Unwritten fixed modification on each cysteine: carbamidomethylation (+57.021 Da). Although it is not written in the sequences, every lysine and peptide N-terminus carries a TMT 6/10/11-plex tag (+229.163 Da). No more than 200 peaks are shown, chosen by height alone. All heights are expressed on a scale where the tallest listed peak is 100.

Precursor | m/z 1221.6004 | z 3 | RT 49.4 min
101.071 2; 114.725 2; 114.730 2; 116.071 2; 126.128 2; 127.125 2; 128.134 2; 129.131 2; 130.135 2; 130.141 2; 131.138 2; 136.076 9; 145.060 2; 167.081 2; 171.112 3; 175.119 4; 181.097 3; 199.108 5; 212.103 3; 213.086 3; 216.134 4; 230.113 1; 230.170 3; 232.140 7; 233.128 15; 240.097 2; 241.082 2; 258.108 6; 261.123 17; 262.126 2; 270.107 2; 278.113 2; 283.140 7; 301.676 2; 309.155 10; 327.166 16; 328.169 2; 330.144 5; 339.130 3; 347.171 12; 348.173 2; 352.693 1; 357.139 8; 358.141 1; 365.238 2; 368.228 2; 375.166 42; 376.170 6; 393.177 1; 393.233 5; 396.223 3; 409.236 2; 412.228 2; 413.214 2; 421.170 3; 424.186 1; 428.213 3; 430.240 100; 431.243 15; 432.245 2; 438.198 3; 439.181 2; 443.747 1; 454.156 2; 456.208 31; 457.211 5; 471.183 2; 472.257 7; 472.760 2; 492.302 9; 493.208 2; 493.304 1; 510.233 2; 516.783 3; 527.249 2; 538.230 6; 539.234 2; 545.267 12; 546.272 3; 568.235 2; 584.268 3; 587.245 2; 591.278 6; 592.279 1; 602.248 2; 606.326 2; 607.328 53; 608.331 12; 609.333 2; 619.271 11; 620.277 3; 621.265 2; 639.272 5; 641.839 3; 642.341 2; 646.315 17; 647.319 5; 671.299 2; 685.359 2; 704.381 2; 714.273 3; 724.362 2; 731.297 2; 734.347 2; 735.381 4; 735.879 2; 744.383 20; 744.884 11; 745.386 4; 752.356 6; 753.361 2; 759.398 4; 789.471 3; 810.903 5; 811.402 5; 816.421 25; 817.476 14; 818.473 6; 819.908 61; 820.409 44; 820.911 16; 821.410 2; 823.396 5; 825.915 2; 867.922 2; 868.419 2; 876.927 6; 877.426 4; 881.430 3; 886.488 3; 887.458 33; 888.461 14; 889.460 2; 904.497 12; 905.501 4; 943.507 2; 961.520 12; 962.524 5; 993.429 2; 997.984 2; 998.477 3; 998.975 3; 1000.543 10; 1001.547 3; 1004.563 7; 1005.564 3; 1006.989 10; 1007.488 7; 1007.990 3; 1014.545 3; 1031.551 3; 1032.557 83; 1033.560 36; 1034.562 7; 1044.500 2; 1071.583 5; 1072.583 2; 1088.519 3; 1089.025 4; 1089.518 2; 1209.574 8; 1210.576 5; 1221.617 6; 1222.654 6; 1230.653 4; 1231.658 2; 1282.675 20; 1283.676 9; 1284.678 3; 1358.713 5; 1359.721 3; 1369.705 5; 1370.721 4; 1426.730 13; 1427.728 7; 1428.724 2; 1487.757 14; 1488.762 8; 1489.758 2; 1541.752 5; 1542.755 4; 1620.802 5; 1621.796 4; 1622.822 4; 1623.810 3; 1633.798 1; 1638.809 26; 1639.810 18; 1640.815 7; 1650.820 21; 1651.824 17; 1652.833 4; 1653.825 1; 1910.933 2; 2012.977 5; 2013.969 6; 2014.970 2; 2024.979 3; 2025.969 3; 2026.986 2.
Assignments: 175.119 = y1 +R, 232.140 = y2 +G, 430.240 = y4 +PT, 545.267 = y5 +D, 646.315 = y6 +T, 759.398 = y7 +L, 816.421 = y8 +G, 887.458 = y9 +A, 1000.543 = y10 +I, 1071.583 = y11 +A, 1282.675 = y13 +PN, 641.839 = y13^2, 1369.705 = y14 +S, 685.359 = y14^2, 1426.730 = y15 +G, 1541.752 = y16 +N(deam), 1638.809 = y17 +P, 819.908 = y17^2, 876.927 = y18^2 +N, 2012.977 = y20 +PY, 1006.989 = y20^2, 1088.519 = y21^2 +Y, 393.233 = b1 +Y, 492.302 = b2 +V, 607.328 = b3 +D, 704.381 = b4 +P, 904.497 = b6 +LS, 961.520 = b7 +G, 1032.557 = b8 +A, 1230.653 = b10 +PT, 1358.713 = b11 +Q, 1487.757 = b12 +E, 1650.820 = b13 +Y, 1910.933 = b15 +PY, 2024.979 = b16 +N, 412.228 = y4-H2O, 413.214 = y4-NH3, 1620.802 = y17-H2O, 810.903 = y17-H2O^2, 811.402 = y17-NH3^2, 867.922 = y18-H2O^2, 997.984 = y20-H2O^2, 998.477 = y20-NH3^2, 886.488 = b6-H2O, 943.507 = b7-H2O, 1014.545 = b8-H2O, 1633.798 = b13-NH3, 365.238 = a1, 1004.563 = a8, 1622.822 = a13, 145.060 = internal SG, 171.112 = internal GL, 181.097 = internal PT-H2O, 199.108 = internal PT, 212.103 = internal NP, 213.086 = internal DP, 230.113 = internal TQ, 233.128 = internal YP-CO, 240.097 = internal QE-H2O, 258.108 = internal QE, 261.123 = internal YP, 270.107 = internal PN(deam)G, 278.113 = internal YN, 283.140 = internal PNA, 309.155 = internal PTQ-H2O, 327.166 = internal PTQ, 357.139 = internal PN(deam)GS, 375.166 = internal PYN, 396.223 = internal PNAI, 421.170 = internal QEY, 424.186 = internal YPY, 456.208 = internal PTQE, 538.230 = internal YPYN, 568.235 = internal PN(deam)GSPN, 587.245 = internal PYNPN(deam), 619.271 = internal PTQEY, 101.071 = Q immonium, 136.076 = Y immonium, 230.170 = tag ion, 126.128 = reporter ion, 127.125 = reporter ion, 128.134 = reporter ion, 129.131 = reporter ion, 130.135 = reporter ion, 130.141 = reporter ion, 131.138 = reporter ion, 262.126 = internal YP M+1, 328.169 = internal PTQ M+1, 358.141 = internal PN(deam)GS M+1, 376.170 = internal PYN M+1, 431.243 = y4 M+1, 432.245 = y4 M+2, 457.211 = internal PTQE M+1, 493.304 = b2 M+1, 539.234 = internal YPYN M+1, 546.272 = y5 M+1, 608.331 = b3 M+1, 609.333 = b3 M+2, 620.277 = internal PTQEY M+1, 642.341 = y13^2 M+1, 647.319 = y6 M+1, 820.409 = y17^2 M+1, 820.911 = y17^2 M+2, 821.410 = y17^2 M+3, 868.419 = y18-H2O^2 M+1, 877.426 = y18^2 M+1, 888.461 = y9 M+1, 889.460 = y9 M+2, 905.501 = b6 M+1, 962.524 = b7 M+1, 998.975 = y20-NH3^2 M+1, 1001.547 = y10 M+1, 1005.564 = a8 M+1, 1007.488 = y20^2 M+1, 1007.990 = y20^2 M+2, 1033.560 = b8 M+1, 1034.562 = b8 M+2, 1072.583 = y11 M+1, 1089.025 = y21^2 M+1, 1089.518 = y21^2 M+2, 1231.658 = b10 M+1, 1283.676 = y13 M+1, 1284.678 = y13 M+2, 1359.721 = b11 M+1, 1427.728 = y15 M+1, 1428.724 = y15 M+2, 1488.762 = b12 M+1, 1489.758 = b12 M+2, 1542.755 = y16 M+1, 1621.796 = y17-H2O M+1, 1639.810 = y17 M+1, 1640.815 = y17 M+2, 1651.824 = b13 M+1, 1652.833 = b13 M+2, 1653.825 = b13 M+3, 2013.969 = y20 M+1, 2014.970 = y20 M+2, 2025.969 = b16 M+1, 2026.986 = b16 M+2
Top candidate: YVDPLSGAPTQEYPYNPN(deam)GSPNAIAGLTDPTGR - secure, 99%
Elemental formula: C159[13C]4H245N40[15N]O55
Intensity explained: 84%
Backbone bonds with an ion: 27 of 32
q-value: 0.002

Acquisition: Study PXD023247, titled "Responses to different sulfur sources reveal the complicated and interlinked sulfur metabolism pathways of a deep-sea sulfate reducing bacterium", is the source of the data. Sample from Oceanidesulfovibrio marinus. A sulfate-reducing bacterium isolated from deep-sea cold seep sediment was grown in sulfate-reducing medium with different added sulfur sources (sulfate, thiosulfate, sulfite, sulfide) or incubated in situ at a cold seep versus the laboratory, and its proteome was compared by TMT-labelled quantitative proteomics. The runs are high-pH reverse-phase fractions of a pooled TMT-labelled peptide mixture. Sample conditions: run type: fraction series; strain: CS1; material: cells. Cleaved with trypsin. The instrument was Q Exactive Plus, and the fragmentation method was HCD.